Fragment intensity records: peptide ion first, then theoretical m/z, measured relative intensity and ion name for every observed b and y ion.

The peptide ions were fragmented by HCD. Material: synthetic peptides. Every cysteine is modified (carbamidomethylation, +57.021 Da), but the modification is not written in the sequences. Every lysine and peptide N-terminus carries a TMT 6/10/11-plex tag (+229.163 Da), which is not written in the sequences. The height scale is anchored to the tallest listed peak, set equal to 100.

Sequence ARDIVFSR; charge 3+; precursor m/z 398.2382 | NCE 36
175.119 91 y(1)
229.158 31 b(2)(2+)
262.151 24 y(2)
286.671 100 b(3)(2+)
301.207 13 b(1)
343.213 21 b(4)(2+)
392.748 32 b(5)(2+)
409.219 83 y(3)
446.754 3 y(7)(2+)
466.282 14 b(6)(2+)
508.288 60 y(4)
509.798 15 b(7)(2+)
572.335 8 b(3)
621.372 31 y(5)
685.419 5 b(4)
736.399 14 y(6)
784.488 5 b(5)

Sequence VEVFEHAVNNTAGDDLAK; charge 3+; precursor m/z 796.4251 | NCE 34
329.239 3 b(1)
376.276 19 y(1)
447.313 19 y(2)
458.281 6 b(2)
485.763 100 b(6)(2+)
521.282 66 b(7)(2+)
557.350 11 b(3)
560.397 17 y(3)
570.816 21 b(8)(2+)
627.838 18 b(9)(2+)
675.424 14 y(4)
684.859 14 b(10)(2+)
704.418 11 b(4)
735.383 8 b(11)(2+)
770.901 2 b(12)(2+)
777.907 2 y(13)(2+)
833.461 55 b(5)
847.472 31 y(6)
856.926 2 b(14)(2+)
914.439 3 b(15)(2+)
918.509 25 y(7)
970.520 10 b(6)
1019.557 11 y(8)
1041.557 6 b(7)
1133.600 8 y(9)
1140.625 4 b(8)
1247.643 14 y(10)
1346.711 5 y(11)
1417.748 3 y(12)

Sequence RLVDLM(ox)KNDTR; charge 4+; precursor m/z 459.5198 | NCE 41
175.119 18 y(1)
193.639 11 b(1)(2+)
250.181 3 b(2)(2+)
276.167 100 y(2)
299.716 4 b(3)(2+)
357.229 59 b(4)(2+)
386.271 3 b(1)
391.194 1 y(3)
413.771 5 b(5)(2+)
431.751 3 y(5)(2+)
505.237 3 y(4)
520.638 1 b(9)(3+)
598.424 2 b(3)
713.451 7 b(4)
826.535 2 b(5)

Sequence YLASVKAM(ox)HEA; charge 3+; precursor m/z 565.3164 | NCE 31
219.098 4 y(2)
356.156 42 y(3)
393.234 10 b(1)
466.247 2 y(6)(2+)
503.192 3 y(4)
506.318 10 b(2)
560.860 82 b(6)(2+)
574.229 5 y(5)
577.355 15 b(3)
596.379 98 b(7)(2+)
651.358 2 y(10)(2+)
664.387 16 b(4)
669.896 100 b(8)(2+)
738.426 22 b(9)(2+)
763.455 6 b(5)
931.487 3 y(6)

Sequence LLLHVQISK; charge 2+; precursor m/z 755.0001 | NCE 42
343.254 89 b(1)
353.744 6 b(4)(2+)
376.276 43 y(1)
456.338 100 b(2)
463.308 48 y(2)
470.793 6 y(6)(2+)
569.422 74 b(3)
576.392 27 y(3)
704.450 42 y(4)
706.481 44 b(4)
803.519 32 y(5)
805.550 17 b(5)
933.608 15 b(6)
940.578 20 y(6)
1046.692 6 b(7)
1053.662 7 y(7)
1166.746 4 y(8)

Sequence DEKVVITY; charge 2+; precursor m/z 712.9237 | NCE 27
182.081 1 y(1)
283.129 5 y(2)
345.197 5 b(1)
465.787 12 b(4)(2+)
474.240 3 b(2)
515.321 55 b(5)(2+)
571.863 100 b(6)(2+)
622.387 58 b(7)(2+)
831.498 1 b(3)
930.566 2 b(4)
951.608 2 y(6)
1029.635 5 b(5)
1080.650 4 y(7)
1142.719 4 b(6)